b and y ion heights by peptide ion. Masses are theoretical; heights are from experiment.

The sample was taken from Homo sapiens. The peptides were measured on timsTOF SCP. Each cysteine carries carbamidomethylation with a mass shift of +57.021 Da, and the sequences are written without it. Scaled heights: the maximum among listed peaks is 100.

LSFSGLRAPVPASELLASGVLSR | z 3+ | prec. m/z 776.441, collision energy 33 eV
1) 650.367=100 "y13++"
2) 531.325=88 "y5"
3) 375.235=79 "y3"
4) 689.394=79 "y7"
5) 618.357=72 "y6"
6) 642.359=72 "b13++"
7) 761.430=68 "b7"
8) 861.997=66 "y17++"
9) 802.478=61 "y8"
10) 1028.589=58 "b10"
11) 706.880=57 "b14++"
12) 832.468=35 "b8"

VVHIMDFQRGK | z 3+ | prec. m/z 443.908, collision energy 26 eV
1) 336.203=100 "b3"
2) 994.514=75 "y8"
3) 635.362=70 "y5"
4) 566.290=57 "y9++"
5) 497.761=49 "y8++"
6) 488.294=48 "y4"
7) 318.185=46 "y5++"
8) 449.287=41 "b4"
9) 881.430=18 "y7"

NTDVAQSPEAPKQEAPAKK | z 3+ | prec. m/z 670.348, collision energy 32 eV
1) 647.362=100 "y12++"
2) 897.473=99 "y17++"
3) 790.426=89 "y15++"
4) 498.795=84 "y9++"
5) 754.907=73 "y14++"
6) 443.298=66 "y4"
7) 690.878=66 "y13++"
8) 514.335=65 "y5"
9) 331.125=64 "b3"
10) 931.966=59 "b18++"
11) 501.230=54 "b5"
12) 534.314=53 "y10++"
13) 1293.716=51 "y12"
14) 275.208=50 "y2"
15) 839.960=44 "y16++"
16) 996.584=39 "y9"
17) 430.193=38 "b4"
18) 899.531=34 "y8"
19) 716.321=32 "b7"
20) 643.377=31 "y6"

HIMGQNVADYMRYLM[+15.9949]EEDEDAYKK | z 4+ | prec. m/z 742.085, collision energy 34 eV
1) 483.727=100 "b9++"
2) 563.749=91 "y9++"
3) 708.829=88 "b12++"
4) 868.405=86 "y7"
5) 1057.956=74 "y16++"
6) 499.227=72 "y8++"
7) 966.446=72 "b9"
8) 377.193=71 "y6++"
9) 681.314=67 "b6"
10) 509.308=63 "y4"
11) 920.421=62 "b15++"
12) 1000.442=61 "y15++"
13) 1143.009=59 "y18++"
14) 846.903=52 "b14++"
15) 567.271=50 "b5"
16) 918.911=43 "y14++"
17) 251.150=39 "b2"
18) 439.212=31 "b4"
19) 997.447=6 "y8"
20) 1200.030=6 "y19++"

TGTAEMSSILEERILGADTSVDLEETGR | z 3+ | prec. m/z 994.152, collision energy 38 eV
1) 331.161=100 "b4"
2) 646.802=65 "y12++"
3) 866.447=65 "y16++"
4) 988.486=60 "b19++"
5) 460.204=54 "b5"
6) 1195.591=54 "b23++"
7) 995.490=53 "y18++"
8) 918.453=51 "y8"
9) 844.930=50 "b16++"
10) 675.313=49 "y13++"
11) 731.855=47 "y14++"
12) 819.384=47 "y7"
13) 930.969=46 "y17++"
14) 462.231=42 "y4"
15) 816.419=42 "b15++"
16) 759.877=40 "b14++"
17) 1052.032=40 "y19++"
18) 591.273=39 "y5"
19) 1108.574=38 "y20++"
20) 678.276=37 "b7"
21) 333.188=36 "y3"
22) 1005.485=36 "y9"
23) 1152.090=35 "y21++"
24) 1325.647=35 "y24++"
25) 1361.166=33 "y25++"
26) 232.140=29 "y2"
27) 1195.606=29 "y22++"
28) 1349.618=28 "y13"
29) 704.357=27 "y6"
30) 1106.532=27 "y10"
31) 1261.126=27 "y23++"
32) 1139.049=26 "b22++"
33) 878.392=24 "b9"
34) 1292.596=24 "y12"
35) 591.244=20 "b6"